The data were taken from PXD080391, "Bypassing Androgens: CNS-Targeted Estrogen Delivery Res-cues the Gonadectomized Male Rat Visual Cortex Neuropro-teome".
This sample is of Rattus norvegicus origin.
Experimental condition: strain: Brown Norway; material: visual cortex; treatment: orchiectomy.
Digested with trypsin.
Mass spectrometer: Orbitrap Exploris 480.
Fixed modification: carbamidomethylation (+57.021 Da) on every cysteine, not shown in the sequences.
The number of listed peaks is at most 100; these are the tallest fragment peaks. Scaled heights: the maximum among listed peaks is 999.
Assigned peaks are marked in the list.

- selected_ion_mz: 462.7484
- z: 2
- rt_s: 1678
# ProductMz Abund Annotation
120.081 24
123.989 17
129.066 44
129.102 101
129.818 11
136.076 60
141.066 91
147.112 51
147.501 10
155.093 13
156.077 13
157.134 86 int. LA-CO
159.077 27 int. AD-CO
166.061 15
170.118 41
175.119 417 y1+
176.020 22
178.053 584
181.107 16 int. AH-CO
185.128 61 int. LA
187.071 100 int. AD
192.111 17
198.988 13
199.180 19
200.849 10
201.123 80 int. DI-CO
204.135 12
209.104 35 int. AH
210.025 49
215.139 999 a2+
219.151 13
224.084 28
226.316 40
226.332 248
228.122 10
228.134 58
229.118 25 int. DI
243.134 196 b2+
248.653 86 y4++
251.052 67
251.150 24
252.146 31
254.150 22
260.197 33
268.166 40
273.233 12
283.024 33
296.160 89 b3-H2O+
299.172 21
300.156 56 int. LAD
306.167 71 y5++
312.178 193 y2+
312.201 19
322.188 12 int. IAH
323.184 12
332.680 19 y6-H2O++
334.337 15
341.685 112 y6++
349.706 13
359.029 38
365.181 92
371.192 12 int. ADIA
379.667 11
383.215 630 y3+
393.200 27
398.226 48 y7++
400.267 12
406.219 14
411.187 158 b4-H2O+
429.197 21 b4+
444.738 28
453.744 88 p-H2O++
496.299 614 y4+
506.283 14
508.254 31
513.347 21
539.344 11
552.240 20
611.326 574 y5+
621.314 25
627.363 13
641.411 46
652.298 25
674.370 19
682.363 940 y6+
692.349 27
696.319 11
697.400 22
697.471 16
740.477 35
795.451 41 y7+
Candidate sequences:
1. ELADIAHR | 99%
Modifications: none; Molecular formula: C39H65N13O13; Theoretical neutral mass: 923.4825 Da; Mass error: -0.3 ppm; Backbone bonds with an ion: 7 of 7; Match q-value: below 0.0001; Precursor neutral mass: 923.482 Da